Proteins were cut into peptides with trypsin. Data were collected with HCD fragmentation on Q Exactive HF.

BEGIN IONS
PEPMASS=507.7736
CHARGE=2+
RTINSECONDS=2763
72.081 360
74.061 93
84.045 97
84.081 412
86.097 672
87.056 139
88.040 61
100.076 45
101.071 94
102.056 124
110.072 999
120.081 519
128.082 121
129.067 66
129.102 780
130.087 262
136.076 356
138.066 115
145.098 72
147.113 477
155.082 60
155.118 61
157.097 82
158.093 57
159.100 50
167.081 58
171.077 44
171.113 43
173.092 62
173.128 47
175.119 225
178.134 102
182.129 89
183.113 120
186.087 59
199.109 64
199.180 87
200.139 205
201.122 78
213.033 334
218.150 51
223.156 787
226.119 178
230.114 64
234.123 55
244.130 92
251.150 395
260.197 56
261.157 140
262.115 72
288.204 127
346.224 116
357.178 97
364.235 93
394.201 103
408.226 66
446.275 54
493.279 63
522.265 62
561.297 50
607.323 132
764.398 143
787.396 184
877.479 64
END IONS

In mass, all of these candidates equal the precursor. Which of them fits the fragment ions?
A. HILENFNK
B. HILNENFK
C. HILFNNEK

HILENFNK (A). Matched b and y ion counts: 10 for A, 7 for B and 5 for C.

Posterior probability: 0.99
Peak identities: 147.113 is y1; 261.157 is y2; 408.226 is y3; 522.265 is y4; 764.398 is y6; 877.479 is y7; 251.150 is b2; 364.235 is b3; 493.279 is b4; 607.323 is b5; 129.102 is y1-H2O; 130.087 is y1-NH3; 244.130 is y2-NH3; 346.224 is b3-H2O; 223.156 is a2; 357.178 is int(LEN); 84.045 is imm(E-H2O); 84.081 is imm(K-NH3); 86.097 is imm(L/I); 87.056 is imm(N); 102.056 is imm(E); 110.072 is imm(H); 120.081 is imm(F)